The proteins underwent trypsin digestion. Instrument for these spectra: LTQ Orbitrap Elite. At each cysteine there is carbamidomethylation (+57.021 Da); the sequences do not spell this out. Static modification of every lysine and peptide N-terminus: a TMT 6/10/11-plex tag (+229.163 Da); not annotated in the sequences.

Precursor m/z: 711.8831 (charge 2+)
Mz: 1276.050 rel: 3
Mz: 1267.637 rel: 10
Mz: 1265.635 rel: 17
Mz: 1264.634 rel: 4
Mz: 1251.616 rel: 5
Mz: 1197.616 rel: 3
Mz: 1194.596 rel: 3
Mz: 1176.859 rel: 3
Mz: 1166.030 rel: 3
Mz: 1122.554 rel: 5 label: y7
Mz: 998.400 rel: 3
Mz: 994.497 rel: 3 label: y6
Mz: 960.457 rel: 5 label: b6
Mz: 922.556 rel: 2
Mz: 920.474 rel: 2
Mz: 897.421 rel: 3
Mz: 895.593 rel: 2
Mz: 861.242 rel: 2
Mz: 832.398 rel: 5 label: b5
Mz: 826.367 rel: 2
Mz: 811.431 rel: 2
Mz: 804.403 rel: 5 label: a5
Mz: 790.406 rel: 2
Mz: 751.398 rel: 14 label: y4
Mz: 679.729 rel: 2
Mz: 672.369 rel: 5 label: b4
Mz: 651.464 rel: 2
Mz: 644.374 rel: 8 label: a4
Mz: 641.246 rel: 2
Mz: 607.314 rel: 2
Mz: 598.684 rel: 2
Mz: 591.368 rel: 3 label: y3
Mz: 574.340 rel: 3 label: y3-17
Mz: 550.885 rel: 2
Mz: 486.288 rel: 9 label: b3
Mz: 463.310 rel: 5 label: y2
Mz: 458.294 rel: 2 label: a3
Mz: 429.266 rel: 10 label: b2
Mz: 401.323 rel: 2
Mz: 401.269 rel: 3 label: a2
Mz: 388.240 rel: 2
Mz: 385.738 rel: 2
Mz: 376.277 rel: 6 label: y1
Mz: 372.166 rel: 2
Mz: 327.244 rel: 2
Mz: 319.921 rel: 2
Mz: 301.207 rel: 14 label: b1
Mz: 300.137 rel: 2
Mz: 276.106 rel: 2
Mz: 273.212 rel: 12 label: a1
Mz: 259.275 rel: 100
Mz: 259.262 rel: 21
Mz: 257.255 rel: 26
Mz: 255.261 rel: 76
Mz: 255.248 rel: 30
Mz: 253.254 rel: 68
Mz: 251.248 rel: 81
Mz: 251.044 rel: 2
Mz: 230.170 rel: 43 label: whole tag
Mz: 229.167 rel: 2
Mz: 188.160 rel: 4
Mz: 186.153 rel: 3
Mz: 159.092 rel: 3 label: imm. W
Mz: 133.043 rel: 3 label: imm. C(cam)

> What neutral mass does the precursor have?
1421.752 Da, obtained as 2 × (m/z − 1.00728).

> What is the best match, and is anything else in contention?
AQGWCQSK, probability 99%

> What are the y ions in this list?
y1, y2, y3, y4, y6 and y7.

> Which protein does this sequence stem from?
Ras-related protein Rab-7A (MGAL_10B050354, A0A8B6GX49), residues 139 to 146.